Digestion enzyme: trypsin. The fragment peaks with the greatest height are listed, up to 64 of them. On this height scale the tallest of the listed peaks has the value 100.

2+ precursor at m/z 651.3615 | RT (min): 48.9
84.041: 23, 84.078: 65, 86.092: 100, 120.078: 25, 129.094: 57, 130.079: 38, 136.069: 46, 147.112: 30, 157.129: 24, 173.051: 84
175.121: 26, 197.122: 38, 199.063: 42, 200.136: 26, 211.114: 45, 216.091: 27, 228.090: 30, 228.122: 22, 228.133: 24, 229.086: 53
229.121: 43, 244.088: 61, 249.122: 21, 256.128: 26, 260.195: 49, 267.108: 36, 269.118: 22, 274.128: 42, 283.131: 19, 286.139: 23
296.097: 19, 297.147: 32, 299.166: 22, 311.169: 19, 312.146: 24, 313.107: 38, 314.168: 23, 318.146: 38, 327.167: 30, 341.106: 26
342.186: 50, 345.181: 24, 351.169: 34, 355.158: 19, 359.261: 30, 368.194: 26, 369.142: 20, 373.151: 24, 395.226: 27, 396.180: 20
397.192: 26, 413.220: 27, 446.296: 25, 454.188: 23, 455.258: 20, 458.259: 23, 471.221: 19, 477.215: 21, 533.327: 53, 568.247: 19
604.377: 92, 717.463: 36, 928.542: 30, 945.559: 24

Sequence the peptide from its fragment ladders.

Neutral mass 1300.708 Da (precursor m/z 651.3615, 2+).

y ladder, read from the C-terminal end, beginning with water plus a proton (19.018):
y1 147.112: +128.094 = K
y2 260.195: +113.083 = L/I
y3 359.261: +99.066 = V
y4 446.296: +87.035 = S
y5 533.327: +87.031 = S
y6 604.377: +71.050 = A
y7 717.463: +113.086 = L/I
y9 945.559: +228.096 = a gap that may be D + L/I, or E + V, or M + P, or N + N (this step gives no order)
Delta mass, final y ion to intact peptide (MH+): 356.16 = unidentified residues

With a proton (1.007) as the starting point, the b ladder from the N-terminus reads:
b2 173.051: +172.044 = a gap that may be D + G (this step gives no order)
b3 244.088: +71.037 = A
b5 471.221: +227.133 = a gap that may be A + R, or L/I + N, or Q + V (this step gives no order)

Across the two ladders, b 244.088 to the complement of y 945.559: 113.08 = L/I
Across the two ladders, b 471.221 to the complement of y 945.559: 114.06 = N
Across the two ladders, b 471.221 to the complement of y 717.463: 114.04 = N

These singly charged ions give only part of the sequence: [gap 172.044]ALNNLASSVLK. L = Leu or Ile.

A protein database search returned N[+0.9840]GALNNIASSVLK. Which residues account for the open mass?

N[+0.9840]G weighs 172.048, for the gap of 172.044.
The whole peptide comes to 1300.699 Da, against 1300.708 measured.

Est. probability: 98%
Peak identities:
  84.078 K-NH3 immonium
  147.112 y1
  173.051 b2
  216.091 a3
  244.088 b3
  260.195 y2
  299.166 internal-ALN
  345.181 internal-ASSV
  359.261 y3
  446.296 y4
  454.188 b5-NH3
  455.258 internal-LNNI
  471.221 b5
  533.327 y5
  568.247 b6-NH3
  604.377 y6
  717.463 y7
  928.542 y9-NH3
  945.559 y9